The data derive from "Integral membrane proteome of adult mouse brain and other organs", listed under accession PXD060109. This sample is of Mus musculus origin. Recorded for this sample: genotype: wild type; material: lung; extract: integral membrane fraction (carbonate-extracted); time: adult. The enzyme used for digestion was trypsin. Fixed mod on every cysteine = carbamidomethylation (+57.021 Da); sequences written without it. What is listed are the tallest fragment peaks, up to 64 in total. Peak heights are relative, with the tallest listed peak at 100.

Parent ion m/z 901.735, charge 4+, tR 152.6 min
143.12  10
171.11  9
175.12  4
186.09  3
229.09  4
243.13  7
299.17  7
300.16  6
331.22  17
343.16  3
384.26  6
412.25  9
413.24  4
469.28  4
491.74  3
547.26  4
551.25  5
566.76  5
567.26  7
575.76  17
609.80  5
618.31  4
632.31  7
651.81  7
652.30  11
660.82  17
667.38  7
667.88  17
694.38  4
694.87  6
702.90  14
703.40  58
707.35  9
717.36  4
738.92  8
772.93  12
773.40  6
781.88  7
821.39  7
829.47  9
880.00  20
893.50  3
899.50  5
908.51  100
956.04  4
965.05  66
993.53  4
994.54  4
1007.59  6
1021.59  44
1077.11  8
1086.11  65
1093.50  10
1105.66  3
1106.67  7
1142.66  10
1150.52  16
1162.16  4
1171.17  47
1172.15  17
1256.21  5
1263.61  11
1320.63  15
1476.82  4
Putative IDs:
1) NDLAHGVNSGQGLGIEIIGTLQLVLCVLATTDRR (confidence 99%)
Modifications: only the fixed ones
Formula: C154H263N47O50S
Calculated mass: 3602.9203 Da
Bonds covered: 18 of 33
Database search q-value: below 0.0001
Protein match: Aquaporin-1 (Aqp1, Q02013)
Position in protein: 127-160
Organism: Mus musculus
Stretches of unproven order: N1-L3, A4-H5, G6-V7, G10-Q11, Q22-D32
Peak assignments: 908.51 y16 2+, 965.05 y17 2+, 1086.11 y19 2+, 1171.17 y21 2+, 1021.59 y18 2+, 880.00 y15 2+, 660.82 b14 2+, 575.76 b12 2+, 331.22 y2, 1150.52 b12, 1320.63 b14, 772.93 y13 2+, 652.30 b14-NH3 2+, 1263.61 b13, 1093.50 b11, 1142.66 y20 2+, 143.12 GL-CO internal, 171.11 GL internal, 707.35 b7, 829.47 y14 2+, 1077.11 y19-H2O 2+, 781.88 b16 2+, 821.39 b8, 567.26 b12-NH3 2+, 651.81 b14-H2O 2+, 243.13 IE internal, 299.17 QGL internal, 632.31 b13 2+, 566.76 b12-H2O 2+, 899.50 y25 3+, 1256.21 y23 2+, 551.25 b5, 175.12 y1, 717.36 b15 2+, 956.04 y17-H2O 2+, 547.26 b11 2+, 1162.16 y21-H2O 2+, 186.09 GQ internal, 343.16 b3